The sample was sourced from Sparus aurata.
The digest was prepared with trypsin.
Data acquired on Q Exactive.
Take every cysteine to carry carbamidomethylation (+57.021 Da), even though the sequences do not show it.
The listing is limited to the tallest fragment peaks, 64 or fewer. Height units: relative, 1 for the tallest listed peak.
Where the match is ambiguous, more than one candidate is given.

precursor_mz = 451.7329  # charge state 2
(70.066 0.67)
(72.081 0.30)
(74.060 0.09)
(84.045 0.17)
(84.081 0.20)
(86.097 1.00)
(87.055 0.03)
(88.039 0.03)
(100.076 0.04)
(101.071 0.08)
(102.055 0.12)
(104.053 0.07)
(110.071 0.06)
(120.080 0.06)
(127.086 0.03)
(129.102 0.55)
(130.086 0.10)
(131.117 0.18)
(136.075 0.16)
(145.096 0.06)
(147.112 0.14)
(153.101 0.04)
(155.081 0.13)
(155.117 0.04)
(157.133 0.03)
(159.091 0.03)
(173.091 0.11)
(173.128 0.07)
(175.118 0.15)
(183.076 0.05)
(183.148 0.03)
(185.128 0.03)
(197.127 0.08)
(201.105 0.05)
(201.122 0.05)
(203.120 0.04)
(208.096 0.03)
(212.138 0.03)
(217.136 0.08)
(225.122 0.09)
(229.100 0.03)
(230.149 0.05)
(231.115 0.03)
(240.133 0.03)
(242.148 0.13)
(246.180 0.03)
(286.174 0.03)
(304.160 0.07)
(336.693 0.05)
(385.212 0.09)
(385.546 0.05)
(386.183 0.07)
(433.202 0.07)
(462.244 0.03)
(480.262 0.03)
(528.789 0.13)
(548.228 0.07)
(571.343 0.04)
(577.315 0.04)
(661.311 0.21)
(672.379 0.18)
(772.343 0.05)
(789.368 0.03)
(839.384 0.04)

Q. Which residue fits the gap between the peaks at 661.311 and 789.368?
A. That is a gap of 128.057, so it matches glutamine (Q) (residue mass 128.059).

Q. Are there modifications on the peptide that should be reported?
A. No, none to report.

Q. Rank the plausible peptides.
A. LQLDEER (98%)

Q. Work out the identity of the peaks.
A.
175.118	y_1 +R
304.160	y_2 +E
433.202	y_3 +E
548.228	y_4 +D
661.311	y_5 +L
789.368	y_6 +Q
242.148	b_2 +LQ
772.343	y_6-NH3
386.183	y_6-H2O++
225.122	b_2-NH3
84.045	imm. E-H2O
86.097	imm. L/I
88.039	imm. D
101.071	imm. Q
102.055	imm. E

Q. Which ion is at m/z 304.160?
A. The peak at m/z 304.160 is the ion y_2, which here means the last 2 residues (ER), charge 1+.